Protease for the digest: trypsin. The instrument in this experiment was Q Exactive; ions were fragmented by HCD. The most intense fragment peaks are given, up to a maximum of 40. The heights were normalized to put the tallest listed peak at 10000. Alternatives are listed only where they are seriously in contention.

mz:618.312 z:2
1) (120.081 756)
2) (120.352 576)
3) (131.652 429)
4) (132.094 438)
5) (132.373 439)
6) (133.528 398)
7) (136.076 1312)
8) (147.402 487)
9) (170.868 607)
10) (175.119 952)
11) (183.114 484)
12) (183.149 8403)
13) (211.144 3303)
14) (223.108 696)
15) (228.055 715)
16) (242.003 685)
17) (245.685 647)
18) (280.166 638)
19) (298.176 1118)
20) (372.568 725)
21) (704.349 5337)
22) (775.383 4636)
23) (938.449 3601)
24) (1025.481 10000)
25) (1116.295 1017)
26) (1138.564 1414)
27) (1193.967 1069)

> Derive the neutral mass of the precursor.
Result 1234.609 Da; calc: (m/z − 1.00728) × 2.

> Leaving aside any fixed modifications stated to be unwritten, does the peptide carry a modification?
No.

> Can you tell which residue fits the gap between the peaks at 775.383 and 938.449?
The match is tyrosine (Y): gap 163.066, residue mass 163.063.

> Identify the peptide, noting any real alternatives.
PLSYAGSTFHR
Estimated probability: 99%

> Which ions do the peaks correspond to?
175.119 y1, 704.349 y6, 775.383 y7, 938.449 y8, 1025.481 y9, 1138.564 y10, 211.144 b2, 298.176 b3, 280.166 b3-H2O, 183.149 a2, 120.081 imm F, 136.076 imm Y

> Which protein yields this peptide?
Peptidyl-prolyl cis-trans isomerase (THSYN_07305, A0A2K8U5B8), residues 74 to 84.

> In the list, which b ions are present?
b2 and b3.

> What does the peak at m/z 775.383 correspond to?
The signal at m/z 775.383 is annotated y7: the last 7 residues (AGSTFHR), charge 1+.